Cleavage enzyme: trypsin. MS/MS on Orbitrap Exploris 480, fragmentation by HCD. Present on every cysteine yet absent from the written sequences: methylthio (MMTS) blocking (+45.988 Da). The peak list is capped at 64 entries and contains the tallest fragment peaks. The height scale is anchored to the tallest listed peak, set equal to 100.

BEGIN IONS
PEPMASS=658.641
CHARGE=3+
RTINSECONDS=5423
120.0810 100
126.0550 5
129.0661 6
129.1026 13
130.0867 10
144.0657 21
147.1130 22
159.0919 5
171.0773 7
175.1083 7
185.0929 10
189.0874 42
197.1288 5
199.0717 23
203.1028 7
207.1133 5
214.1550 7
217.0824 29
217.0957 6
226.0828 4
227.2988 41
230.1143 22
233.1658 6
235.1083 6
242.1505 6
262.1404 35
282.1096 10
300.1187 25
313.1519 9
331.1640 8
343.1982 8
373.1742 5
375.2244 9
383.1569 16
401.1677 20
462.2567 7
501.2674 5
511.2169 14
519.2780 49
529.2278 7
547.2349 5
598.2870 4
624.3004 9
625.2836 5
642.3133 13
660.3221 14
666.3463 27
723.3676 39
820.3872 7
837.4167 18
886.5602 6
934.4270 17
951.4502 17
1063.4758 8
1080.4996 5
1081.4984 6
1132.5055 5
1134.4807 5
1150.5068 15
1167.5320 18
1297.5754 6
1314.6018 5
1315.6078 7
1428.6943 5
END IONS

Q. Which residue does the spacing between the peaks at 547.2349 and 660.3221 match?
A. The interval measures 113.0872 and matches leucine or isoleucine (L/I), residue mass 113.0841.

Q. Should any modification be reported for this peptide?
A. No, none to report.

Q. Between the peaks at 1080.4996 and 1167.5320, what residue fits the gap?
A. The spacing comes out at 87.0324. That corresponds to serine (S), residue mass 87.0320.

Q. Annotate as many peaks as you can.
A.
* 120.0810 = imm F
* 519.2780 = y5
* 189.0874 = a2
* 723.3676 = y7
* 262.1404 = y2
* 217.0824 = b2
* 666.3463 = y6
* 300.1187 = b3-H2O
* 199.0717 = b2-H2O
* 230.1143 = internal-TQ
* 147.1130 = y1
* 401.1677 = b4-H2O
* 1167.5320 = y11
* 837.4167 = y8
* 951.4502 = y9
* 934.4270 = y9-NH3
* 1150.5068 = y11-NH3
* 660.3221 = b6
* 129.1026 = y1-H2O
* 642.3133 = b6-H2O
* 185.0929 = internal-TT-H2O
* 130.0867 = y1-NH3
* 313.1519 = internal-TTQ-H2O
* 375.2244 = y3
* 343.1982 = internal-TQL
* 331.1640 = internal-TTQ
* 1063.4758 = y10-NH3
* 462.2567 = y4
* 529.2278 = b5-H2O
* 203.1028 = internal-TT
* 1315.6078 = y12 iso1
* 175.1083 = internal-TT-CO
* 820.3872 = y8-NH3
* 214.1550 = internal-QL-CO
* 1081.4984 = y10 iso1
* 235.1083 = internal-FS
* 242.1505 = internal-QL
* 1297.5754 = y12-NH3
* 217.0957 = internal-FS-H2O
* 501.2674 = y5-H2O
* 207.1133 = internal-FS-CO
* 1314.6018 = y12
* 373.1742 = internal-GSID
* 1080.4996 = y10
* 547.2349 = b5

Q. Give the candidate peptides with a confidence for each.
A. DTTTQLFSENNGFGSIDK 99%